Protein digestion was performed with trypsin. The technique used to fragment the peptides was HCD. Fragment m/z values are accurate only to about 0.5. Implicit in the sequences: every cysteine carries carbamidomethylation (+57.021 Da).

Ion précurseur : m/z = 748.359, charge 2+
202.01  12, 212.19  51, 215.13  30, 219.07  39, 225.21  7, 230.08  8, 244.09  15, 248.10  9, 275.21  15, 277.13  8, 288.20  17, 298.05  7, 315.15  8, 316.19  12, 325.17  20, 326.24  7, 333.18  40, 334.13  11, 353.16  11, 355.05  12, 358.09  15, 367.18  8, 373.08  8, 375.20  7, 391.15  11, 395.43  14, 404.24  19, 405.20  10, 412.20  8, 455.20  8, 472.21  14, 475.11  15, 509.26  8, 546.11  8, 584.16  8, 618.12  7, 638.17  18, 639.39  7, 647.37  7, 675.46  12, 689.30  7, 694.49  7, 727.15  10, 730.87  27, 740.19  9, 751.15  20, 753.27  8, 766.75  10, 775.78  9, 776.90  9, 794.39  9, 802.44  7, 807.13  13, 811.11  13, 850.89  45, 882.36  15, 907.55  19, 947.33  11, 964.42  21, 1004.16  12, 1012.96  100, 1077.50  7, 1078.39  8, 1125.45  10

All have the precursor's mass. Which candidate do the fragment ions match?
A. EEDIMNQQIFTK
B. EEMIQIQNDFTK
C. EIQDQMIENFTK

EIQDQMIENFTK, listed as C.

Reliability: near certain
Peak annotations: 215.13 a2; 225.21 b2-18; 230.08 y2-18; 248.10 y2; 353.16 b3-18; 367.18 y6-18^2; 509.26 y4; 638.17 y5; 727.15 b6-18; 751.15 y6; 882.36 y7; 1125.45 y9